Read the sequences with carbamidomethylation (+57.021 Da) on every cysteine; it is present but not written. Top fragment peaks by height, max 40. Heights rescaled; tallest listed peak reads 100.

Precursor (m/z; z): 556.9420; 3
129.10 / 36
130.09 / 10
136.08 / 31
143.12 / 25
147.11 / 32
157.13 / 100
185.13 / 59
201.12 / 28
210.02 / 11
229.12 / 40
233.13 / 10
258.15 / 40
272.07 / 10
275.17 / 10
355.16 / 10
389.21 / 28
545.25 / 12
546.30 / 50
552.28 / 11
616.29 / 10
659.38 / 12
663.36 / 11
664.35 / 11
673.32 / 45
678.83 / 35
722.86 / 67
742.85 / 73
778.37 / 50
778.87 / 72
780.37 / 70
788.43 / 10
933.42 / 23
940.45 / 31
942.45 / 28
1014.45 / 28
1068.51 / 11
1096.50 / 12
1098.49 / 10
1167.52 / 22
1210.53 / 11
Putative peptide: LAECVRPSGFYNQK [confident, 99%]
Modified residues: only the fixed ones | Theoretical neutral mass: 1667.8090 Da | Residues whose order the peaks leave open: E3-R6, P7-F10
Ions assigned:
129.10 / 36 [y_1-H2O+]
130.09 / 10 [y_1-NH3+]
136.08 / 31 [Imm-Y]
143.12 / 25 [unassigned]
147.11 / 32 [y_1+]
157.13 / 100 [a_2+]
185.13 / 59 [b_2+]
201.12 / 28 [unassigned]
210.02 / 11 [unassigned]
229.12 / 40 [unassigned]
233.13 / 10 [unassigned]
258.15 / 40 [y_2-NH3+]
272.07 / 10 [unassigned]
275.17 / 10 [y_2+]
355.16 / 10 [unassigned]
389.21 / 28 [y_3+]
545.25 / 12 [internal ECVR]
546.30 / 50 [unassigned]
552.28 / 11 [y_4+]
616.29 / 10 [unassigned]
659.38 / 12 [unassigned]
663.36 / 11 [unassigned]
664.35 / 11 [unassigned]
673.32 / 45 [unassigned]
678.83 / 35 [unassigned]
722.86 / 67 [unassigned]
742.85 / 73 [y_12++]
778.37 / 50 [y_13++]
778.87 / 72 [y_13++ M+1]
780.37 / 70 [unassigned]
788.43 / 10 [unassigned]
933.42 / 23 [unassigned]
940.45 / 31 [y_8+]
942.45 / 28 [unassigned]
1014.45 / 28 [unassigned]
1068.51 / 11 [unassigned]
1096.50 / 12 [unassigned]
1098.49 / 10 [unassigned]
1167.52 / 22 [unassigned]
1210.53 / 11 [unassigned]

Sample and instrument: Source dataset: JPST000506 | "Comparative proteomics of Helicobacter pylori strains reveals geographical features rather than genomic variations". Recorded for this sample: organism: Helicobacter pylori. Digestion was done with trypsin.